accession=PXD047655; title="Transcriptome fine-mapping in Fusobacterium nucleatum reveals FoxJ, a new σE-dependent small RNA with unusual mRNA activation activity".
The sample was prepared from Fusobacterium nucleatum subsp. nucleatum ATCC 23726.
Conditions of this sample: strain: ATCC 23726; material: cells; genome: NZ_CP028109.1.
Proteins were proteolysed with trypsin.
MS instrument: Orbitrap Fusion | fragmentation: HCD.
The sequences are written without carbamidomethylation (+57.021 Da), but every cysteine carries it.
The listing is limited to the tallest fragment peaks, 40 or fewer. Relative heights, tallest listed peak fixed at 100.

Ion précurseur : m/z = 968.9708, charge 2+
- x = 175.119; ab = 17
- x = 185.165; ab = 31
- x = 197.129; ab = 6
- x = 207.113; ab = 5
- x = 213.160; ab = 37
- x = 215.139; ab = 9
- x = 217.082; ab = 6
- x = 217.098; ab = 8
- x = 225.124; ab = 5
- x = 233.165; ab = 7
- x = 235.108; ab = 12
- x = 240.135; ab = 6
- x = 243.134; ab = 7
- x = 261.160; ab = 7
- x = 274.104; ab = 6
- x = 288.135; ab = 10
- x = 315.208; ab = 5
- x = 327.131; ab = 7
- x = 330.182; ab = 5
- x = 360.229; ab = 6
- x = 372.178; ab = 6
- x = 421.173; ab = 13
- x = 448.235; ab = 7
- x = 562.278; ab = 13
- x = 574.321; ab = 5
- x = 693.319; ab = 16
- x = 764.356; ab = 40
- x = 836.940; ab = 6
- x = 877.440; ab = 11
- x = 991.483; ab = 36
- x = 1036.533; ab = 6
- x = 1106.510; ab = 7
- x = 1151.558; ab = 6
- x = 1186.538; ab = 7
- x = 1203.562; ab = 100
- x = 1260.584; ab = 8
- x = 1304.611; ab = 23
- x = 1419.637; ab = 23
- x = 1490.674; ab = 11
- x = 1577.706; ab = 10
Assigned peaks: 175.119 y1; 448.235 y3; 562.278 y4; 693.319 y5; 764.356 y6; 877.440 y7; 991.483 y8; 1106.510 y9; 1203.562 y10; 1304.611 y11; 1419.637 y12; 1490.674 y13; 1577.706 y14; 213.160 b2; 360.229 b3; 1186.538 y10-NH3; 185.165 a2; 207.113 internal FS-CO; 217.082 internal DT; 217.098 internal FS-H2O; 233.165 internal LF-CO; 235.108 internal FS; 261.160 internal LF; 274.104 internal SAD; 327.131 internal PDN; 421.173 internal FSAD
Putative peptide: VLFSADTPDNIAMNCIR - 99%
Molecular formula: C82H133N23O27S2; Bond coverage: 14 of 16; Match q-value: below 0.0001; From protein: DNA polymerase III, beta subunit (dnaN, D5RFT5); Position in protein: 146-162; Organism: Fusobacterium nucleatum; Neutral mass: 1935.927 Da; Residues the ladder does not order: V1-L2, C15-I16